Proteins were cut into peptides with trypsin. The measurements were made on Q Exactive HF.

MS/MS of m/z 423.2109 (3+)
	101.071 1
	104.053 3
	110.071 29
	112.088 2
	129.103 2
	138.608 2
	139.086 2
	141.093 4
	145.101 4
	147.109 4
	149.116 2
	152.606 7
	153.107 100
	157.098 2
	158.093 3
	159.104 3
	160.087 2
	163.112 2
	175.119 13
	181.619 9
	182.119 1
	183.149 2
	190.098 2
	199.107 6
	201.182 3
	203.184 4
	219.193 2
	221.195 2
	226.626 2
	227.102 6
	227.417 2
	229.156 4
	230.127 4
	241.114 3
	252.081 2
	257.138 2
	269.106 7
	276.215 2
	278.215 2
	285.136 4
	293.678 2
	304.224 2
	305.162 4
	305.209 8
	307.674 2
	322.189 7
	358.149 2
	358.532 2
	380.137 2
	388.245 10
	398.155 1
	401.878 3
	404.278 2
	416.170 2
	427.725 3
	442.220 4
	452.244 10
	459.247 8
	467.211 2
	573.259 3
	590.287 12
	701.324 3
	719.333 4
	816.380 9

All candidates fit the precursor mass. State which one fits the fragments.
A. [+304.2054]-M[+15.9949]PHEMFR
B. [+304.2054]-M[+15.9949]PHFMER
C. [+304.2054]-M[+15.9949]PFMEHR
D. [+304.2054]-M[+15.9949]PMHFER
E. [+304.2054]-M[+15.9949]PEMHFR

Choice E, [+304.2054]-M[+15.9949]PEMHFR. Compare the matched b and y ions: 5 for A, 4 for B, 4 for C, 4 for D and 8 for E.

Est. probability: 0.99
Explained peaks:
- 110.071: imm. H
- 175.119: y1
- 590.287: y4
- 452.244: b1
- 816.380: y6
- 459.247: y3
- 322.189: y2
- 442.220: y3-NH3
- 230.127: y3++
- 719.333: y5
- 305.162: y2-NH3
- 104.053: imm. M
- 701.324: y5-H2O
- 158.093: y1-NH3
- 401.878: prec-CH4SO+++
- 573.259: y4-NH3
- 112.088: imm. R-NH3